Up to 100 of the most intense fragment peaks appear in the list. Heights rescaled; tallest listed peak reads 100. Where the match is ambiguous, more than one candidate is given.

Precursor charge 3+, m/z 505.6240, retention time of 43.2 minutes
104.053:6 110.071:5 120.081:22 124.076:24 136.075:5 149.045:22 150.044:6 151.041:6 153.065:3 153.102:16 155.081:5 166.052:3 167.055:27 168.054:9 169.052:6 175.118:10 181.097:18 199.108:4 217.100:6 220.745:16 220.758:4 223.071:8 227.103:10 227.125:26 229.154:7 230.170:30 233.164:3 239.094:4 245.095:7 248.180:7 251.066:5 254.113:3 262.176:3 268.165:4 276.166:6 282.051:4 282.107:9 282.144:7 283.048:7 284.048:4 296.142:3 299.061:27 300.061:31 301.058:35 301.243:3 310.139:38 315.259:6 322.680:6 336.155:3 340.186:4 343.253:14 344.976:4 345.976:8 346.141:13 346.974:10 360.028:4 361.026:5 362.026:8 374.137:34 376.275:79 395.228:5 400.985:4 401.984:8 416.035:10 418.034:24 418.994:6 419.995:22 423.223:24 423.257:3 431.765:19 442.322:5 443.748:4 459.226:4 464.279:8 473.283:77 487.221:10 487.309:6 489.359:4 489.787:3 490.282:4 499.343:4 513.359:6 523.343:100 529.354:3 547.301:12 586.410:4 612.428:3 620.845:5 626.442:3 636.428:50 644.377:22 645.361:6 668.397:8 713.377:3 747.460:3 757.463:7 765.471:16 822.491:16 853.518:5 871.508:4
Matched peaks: 175.118: y1 +R, 490.282: y4 +LAM, 547.301: y5 +G, 322.680: y6^2+ +P, 343.253: b1 +[+229.1629]-I, 442.322: b2 +V, 529.354: b3 +S, 644.377: b4 +D, 757.463: b5 +L, 871.508: b6 +N, 315.259: a1, 104.053: imm(M), 230.170: whole tag
Match: [+229.1629]-IVSDLNPGLAMR [probable, 90%]
Modifications: a TMT 6/10/11-plex tag on the N-terminus; Elemental formula: C63[13C]4H116N17[15N]O19S; Monoisotopic mass: 1513.8489 Da; Precursor error: +0.8 ppm; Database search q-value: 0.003; Observed mass: 1513.850 Da; Residues whose order the peaks leave open: L9-M11

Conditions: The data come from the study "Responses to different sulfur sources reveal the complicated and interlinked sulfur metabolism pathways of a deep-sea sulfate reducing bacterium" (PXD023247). The sample originates from Oceanidesulfovibrio marinus. Recorded for this sample: run type: fraction series; strain: CS1; material: cells. Cleavage enzyme: trypsin. Acquired on Q Exactive Plus with HCD.